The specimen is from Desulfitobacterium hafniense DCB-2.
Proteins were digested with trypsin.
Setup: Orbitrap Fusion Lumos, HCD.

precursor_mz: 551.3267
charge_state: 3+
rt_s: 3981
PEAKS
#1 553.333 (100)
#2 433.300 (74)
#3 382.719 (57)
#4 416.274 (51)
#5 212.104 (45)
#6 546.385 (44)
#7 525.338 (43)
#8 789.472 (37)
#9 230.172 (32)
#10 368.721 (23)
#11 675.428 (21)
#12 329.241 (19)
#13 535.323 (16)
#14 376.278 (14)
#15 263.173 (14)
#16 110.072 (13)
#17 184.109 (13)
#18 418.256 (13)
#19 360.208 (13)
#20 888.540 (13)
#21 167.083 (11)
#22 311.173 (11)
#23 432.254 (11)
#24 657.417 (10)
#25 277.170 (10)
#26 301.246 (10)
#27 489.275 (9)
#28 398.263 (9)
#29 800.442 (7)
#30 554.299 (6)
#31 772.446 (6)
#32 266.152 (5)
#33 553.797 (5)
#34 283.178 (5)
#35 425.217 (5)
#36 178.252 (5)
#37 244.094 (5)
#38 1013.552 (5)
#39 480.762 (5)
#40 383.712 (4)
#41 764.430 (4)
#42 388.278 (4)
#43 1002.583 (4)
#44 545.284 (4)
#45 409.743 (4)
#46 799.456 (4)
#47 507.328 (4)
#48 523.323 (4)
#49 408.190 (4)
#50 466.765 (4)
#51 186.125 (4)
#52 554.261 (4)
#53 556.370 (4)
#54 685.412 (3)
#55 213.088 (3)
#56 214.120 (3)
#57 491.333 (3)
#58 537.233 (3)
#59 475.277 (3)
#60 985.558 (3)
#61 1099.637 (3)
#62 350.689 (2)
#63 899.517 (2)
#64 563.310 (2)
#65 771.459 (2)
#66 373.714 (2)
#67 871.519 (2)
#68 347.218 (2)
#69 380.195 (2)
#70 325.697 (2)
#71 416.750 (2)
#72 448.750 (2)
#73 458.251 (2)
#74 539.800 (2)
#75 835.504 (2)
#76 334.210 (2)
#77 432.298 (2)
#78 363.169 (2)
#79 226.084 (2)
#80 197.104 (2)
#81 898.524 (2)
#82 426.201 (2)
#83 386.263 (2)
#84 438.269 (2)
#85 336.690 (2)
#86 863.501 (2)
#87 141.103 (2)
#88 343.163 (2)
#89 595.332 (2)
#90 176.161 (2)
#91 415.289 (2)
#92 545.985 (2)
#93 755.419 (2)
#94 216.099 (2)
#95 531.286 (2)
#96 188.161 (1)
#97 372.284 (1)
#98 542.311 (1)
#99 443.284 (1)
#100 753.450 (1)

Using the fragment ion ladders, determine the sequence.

The precursor has m/z 551.3267 and charge 3+, which gives a neutral mass of 1650.958 Da.

y series, C-terminal residue first, counted from water plus a proton (19.018):
y1 376.278: +357.260 = K(+229.16)
y2 433.300: +57.022 = G
y3 546.385: +113.085 = L/I
y4 675.428: +129.043 = E
y5 789.472: +114.044 = N
y6 888.540: +99.068 = V
y7 1002.583: +114.043 = N
y8 1099.637: +97.054 = P
Final y -> MH+: 552.33 = residues left unassigned

Reading the b ions from the N-terminus, with a proton (1.007) as the start:
b1 329.241: +328.234 = V with the terminal +229.16
b2 416.274: +87.033 = S
b3 553.333: +137.059 = H
b5 764.430: +211.097 = maybe N + P; order not shown
b6 863.501: +99.071 = V

It matches [+229.1629]-VSHPNVNELGK[+229.1629], which is 1650.946 Da by calculation. Note that the steps do not separate L from I.

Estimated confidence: 99%
Assigned peaks: y1+ = 376.278, y2+ = 433.300, y3+ = 546.385, y4+ = 675.428, y5+ = 789.472, y6+ = 888.540, y7+ = 1002.583, y8+ = 1099.637, b1+ = 329.241, b2+ = 416.274, b3+ = 553.333, b3++ = 277.170, b4++ = 325.697, b5+ = 764.430, b5++ = 382.719, b6+ = 863.501, b6++ = 432.254, b7++ = 489.275, b8++ = 553.797, y2-H2O+ = 415.289, y4-H2O+ = 657.417, y5-H2O+ = 771.459, y5-NH3+ = 772.446, y6-NH3+ = 871.519, y7-NH3+ = 985.558, b2-H2O+ = 398.263, b3-H2O+ = 535.323, b5-H2O++ = 373.714, b7-NH3++ = 480.762, b8-NH3++ = 545.284, a1+ = 301.246, a2+ = 388.278, a3+ = 525.338, a6+ = 835.504, internal-PN-CO = 184.109, internal-NV-CO = 186.125, internal-PN = 212.104, internal-NV = 214.120, internal-NE-CO = 216.099, internal-NE-H2O = 226.084, internal-NE = 244.094, internal-PNV = 311.173, internal-VNE = 343.163, internal-PNVN = 425.217, internal-PNVNE = 554.261, imm H = 110.072, tag ion = 230.172, b8++ M+1 = 554.299